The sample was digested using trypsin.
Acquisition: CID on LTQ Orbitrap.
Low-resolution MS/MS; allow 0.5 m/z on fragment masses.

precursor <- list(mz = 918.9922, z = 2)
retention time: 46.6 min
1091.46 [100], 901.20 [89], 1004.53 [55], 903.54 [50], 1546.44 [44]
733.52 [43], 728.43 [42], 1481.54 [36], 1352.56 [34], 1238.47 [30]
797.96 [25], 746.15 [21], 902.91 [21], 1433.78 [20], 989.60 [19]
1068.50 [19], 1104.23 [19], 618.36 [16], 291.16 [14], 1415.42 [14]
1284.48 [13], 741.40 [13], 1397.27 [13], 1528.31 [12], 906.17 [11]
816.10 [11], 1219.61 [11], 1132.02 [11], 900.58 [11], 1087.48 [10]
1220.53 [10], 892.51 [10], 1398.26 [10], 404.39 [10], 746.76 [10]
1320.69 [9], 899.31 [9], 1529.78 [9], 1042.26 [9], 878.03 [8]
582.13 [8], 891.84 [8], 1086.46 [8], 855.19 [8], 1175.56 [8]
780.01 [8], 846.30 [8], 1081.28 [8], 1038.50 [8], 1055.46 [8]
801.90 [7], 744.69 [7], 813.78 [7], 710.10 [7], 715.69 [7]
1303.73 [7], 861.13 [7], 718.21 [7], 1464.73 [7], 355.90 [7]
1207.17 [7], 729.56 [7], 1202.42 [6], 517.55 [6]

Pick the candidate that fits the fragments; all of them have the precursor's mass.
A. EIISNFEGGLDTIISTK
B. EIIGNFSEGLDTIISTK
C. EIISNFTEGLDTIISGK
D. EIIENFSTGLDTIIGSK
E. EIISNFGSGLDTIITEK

Select D (EIIENFSTGLDTIIGSK).

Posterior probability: 90%
Annotated peaks:
  291.16 y3
  618.36 y6
  733.52 y7
  846.30 y8
  903.54 y9
  1004.53 y10
  1091.46 y11
  1238.47 y12
  1352.56 y13
  1481.54 y14
  741.40 y14^2
  797.96 y15^2
  355.90 b3
  746.15 b6
  1104.23 b10
  1219.61 b11
  1320.69 b12
  1433.78 b13
  1546.44 b14
  1464.73 y14-NH3
  582.13 b5-NH3
  728.43 b6-H2O
  816.10 b7-NH3
  1086.46 b10-H2O
  1087.48 b10-NH3
  1202.42 b11-NH3
  1529.78 b14-NH3
  718.21 a6
  729.56 b6-H2O isotope
  1220.53 b11 isotope